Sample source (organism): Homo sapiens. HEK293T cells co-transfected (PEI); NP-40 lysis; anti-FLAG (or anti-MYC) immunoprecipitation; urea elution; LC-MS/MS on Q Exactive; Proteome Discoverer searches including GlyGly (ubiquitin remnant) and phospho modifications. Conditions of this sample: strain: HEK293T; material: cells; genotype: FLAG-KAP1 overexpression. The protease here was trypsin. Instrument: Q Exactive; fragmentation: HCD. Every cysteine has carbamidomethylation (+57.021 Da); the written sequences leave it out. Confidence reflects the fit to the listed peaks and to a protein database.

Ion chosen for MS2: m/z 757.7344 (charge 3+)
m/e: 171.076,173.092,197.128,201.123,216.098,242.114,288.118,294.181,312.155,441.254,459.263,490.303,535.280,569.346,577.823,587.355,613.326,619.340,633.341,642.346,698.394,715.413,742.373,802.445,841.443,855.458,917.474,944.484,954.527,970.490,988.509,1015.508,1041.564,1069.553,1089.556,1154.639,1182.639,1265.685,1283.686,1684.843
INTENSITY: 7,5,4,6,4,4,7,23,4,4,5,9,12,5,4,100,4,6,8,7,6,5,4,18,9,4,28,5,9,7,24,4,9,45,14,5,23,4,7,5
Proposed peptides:
1. VS[+27.9949]LERLDLDLTADSQPPVFK, 55%
2. [+27.9949]-VSLERLDLDLTADSQPPVFK, 25%
From protein: Transcription intermediary factor 1-beta (TRIM28, Q13263) | Position in protein: 488-507 | Observed mass: 2270.181 Da
Peak assignments for the first candidate: 173.092 -> TA internal, 197.128 -> y3²⁺, 216.098 -> SQ internal, 288.118 -> TAD internal, 294.181 -> y2, 490.303 -> y4, 535.280 -> b9²⁺, 587.355 -> y5, 613.326 -> b5, 633.341 -> b11-H2O²⁺, 642.346 -> b11²⁺, 698.394 -> y6-NH3, 715.413 -> y6, 802.445 -> y7, 841.443 -> b7, 917.474 -> y8, 954.527 -> b8, 988.509 -> y9, 1041.564 -> a9, 1069.553 -> b9, 1089.556 -> y10, 1154.639 -> a10, 1182.639 -> b10, 1265.685 -> b11-H2O, 1283.686 -> b11, 1684.843 -> b15